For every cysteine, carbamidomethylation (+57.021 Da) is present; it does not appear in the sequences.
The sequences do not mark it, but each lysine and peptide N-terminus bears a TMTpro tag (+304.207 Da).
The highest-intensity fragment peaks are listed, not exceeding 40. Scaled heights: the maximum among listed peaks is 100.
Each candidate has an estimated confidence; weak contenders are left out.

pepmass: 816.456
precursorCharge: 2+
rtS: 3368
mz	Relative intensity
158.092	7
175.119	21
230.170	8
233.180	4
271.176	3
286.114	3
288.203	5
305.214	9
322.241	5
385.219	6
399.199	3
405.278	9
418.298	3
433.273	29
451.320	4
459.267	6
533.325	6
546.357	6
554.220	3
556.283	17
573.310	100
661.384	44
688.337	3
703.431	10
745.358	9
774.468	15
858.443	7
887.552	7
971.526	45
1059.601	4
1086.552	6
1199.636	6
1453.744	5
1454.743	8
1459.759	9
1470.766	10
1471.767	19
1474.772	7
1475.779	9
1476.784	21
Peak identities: y1-NH3 158.092 | y1 175.119 | y2-NH3 271.176 | NGN internal 286.114 | y2 288.203 | cleaved tag 305.214 | y3-NH3 385.219 | NGNL internal 399.199 | a1 405.278 | b1 433.273 | y4 459.267 | b2 546.357 | y5-NH3 556.283 | y5 573.310 | b3 661.384 | y6 688.337 | y7 745.358 | b4 774.468 | y8 858.443 | b5 887.552 | y9 971.526 | b7 1059.601 | y10 1086.552 | y11 1199.636
ID: QLDILGDNGNLR
Probability correct: 0.99
Also possible: none in contention
PTMs: only the fixed ones
Chemical formula: C63[13C]7H119N19[15N]2O23
Cleavages seen: 10 of 11
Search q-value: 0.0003
Order not shown by the fragments: G9-N10

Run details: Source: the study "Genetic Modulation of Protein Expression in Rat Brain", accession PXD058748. Biological source: Rattus norvegicus. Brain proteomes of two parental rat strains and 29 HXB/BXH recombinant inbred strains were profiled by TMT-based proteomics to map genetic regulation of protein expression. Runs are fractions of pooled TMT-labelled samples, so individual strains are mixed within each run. The sample: material: whole brain. Cleavage enzyme: trypsin. Instrument = Orbitrap Fusion; fragmentation = HCD.